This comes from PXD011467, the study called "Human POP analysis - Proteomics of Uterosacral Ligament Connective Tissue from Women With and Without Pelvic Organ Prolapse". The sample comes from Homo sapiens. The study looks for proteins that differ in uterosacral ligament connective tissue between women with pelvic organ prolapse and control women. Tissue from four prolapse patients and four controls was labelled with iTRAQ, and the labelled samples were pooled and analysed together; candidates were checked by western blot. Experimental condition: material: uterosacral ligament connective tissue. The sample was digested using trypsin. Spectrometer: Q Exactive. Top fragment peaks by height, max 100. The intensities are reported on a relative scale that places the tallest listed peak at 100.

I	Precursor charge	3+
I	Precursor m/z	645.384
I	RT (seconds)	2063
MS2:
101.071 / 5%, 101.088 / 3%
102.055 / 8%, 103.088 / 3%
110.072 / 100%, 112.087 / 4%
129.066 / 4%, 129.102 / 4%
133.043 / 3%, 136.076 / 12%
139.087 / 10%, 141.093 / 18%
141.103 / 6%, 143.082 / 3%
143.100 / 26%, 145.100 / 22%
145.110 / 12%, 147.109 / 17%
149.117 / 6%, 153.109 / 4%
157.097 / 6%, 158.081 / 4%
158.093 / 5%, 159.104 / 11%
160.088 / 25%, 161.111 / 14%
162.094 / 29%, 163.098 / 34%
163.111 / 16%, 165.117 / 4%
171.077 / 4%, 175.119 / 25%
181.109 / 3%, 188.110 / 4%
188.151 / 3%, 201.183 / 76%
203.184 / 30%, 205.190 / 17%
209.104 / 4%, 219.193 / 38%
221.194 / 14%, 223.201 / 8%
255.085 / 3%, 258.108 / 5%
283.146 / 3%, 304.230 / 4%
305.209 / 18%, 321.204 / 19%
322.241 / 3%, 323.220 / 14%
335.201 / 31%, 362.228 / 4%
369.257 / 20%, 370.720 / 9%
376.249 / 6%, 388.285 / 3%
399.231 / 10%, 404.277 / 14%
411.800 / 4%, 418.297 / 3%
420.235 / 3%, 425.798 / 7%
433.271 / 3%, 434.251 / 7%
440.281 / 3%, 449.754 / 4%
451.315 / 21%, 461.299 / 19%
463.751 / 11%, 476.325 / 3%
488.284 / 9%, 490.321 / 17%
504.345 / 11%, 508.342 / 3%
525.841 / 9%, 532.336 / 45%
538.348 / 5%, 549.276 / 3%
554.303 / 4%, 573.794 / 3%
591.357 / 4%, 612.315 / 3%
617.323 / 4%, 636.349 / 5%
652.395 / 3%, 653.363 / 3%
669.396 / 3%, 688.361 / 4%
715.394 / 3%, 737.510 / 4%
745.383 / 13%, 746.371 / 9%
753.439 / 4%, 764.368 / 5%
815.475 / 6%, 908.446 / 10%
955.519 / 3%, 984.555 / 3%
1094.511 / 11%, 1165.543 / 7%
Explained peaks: immonium E 102.055 | cleaved tag 305.209 | b1²⁺ 369.257 | b2²⁺ 425.798 | y1 451.315 | b3²⁺ 490.321 | b4²⁺ 525.841 | y2 538.348 | b5²⁺ 591.357 | y3 652.395 | b1 737.510 | y4 753.439 | y6 955.519
Peptide: (itraq8)-K(itraq8)LEAMTNSK(itraq8)
Match confidence: highly likely
Molecular formula: C63[13C]21H148N21[15N]3O24S
Share of listed intensity explained: 11%
Cleavages seen: 8 of 8
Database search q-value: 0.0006
Protein's organism: Homo sapiens
Precursor neutral mass: 1933.130 Da
Order not fixed by the main ion series: none